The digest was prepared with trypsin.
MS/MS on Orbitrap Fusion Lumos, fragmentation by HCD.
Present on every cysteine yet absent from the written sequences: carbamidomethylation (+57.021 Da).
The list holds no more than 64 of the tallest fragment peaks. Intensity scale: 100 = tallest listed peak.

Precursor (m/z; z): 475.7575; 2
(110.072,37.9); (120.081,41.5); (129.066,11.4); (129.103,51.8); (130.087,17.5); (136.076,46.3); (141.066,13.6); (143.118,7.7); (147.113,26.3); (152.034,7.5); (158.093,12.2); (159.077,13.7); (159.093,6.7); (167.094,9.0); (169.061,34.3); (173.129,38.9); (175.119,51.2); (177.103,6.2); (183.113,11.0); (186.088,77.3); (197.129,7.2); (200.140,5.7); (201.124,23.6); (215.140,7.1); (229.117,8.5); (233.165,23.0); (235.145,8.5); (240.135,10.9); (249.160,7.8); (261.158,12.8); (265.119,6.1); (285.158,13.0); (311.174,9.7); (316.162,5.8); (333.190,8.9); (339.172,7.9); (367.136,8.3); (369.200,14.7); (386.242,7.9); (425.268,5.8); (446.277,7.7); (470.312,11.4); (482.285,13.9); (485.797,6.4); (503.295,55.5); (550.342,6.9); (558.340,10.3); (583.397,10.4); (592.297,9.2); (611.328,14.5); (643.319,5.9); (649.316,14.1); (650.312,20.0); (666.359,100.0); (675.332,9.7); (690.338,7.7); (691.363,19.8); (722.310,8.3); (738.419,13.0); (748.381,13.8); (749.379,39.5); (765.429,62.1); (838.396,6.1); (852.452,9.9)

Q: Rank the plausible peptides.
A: {"GQVYGISAR": 0.99}

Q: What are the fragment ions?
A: 666.359 [y6]; 186.088 [b2]; 765.429 [y7]; 503.295 [y5]; 175.119 [y1]; 136.076 [imm Y]; 169.061 [b2-NH3]; 285.158 [b3]; 158.093 [a2]; 333.190 [y3]; 446.277 [y4]; 316.162 [y3-NH3]

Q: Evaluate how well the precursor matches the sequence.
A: The theoretical m/z is 475.7563, which gives an error of +2.4 ppm.

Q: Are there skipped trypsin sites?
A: Missed sites: 0.

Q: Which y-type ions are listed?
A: y1, y3, y4, y5, y6 and y7.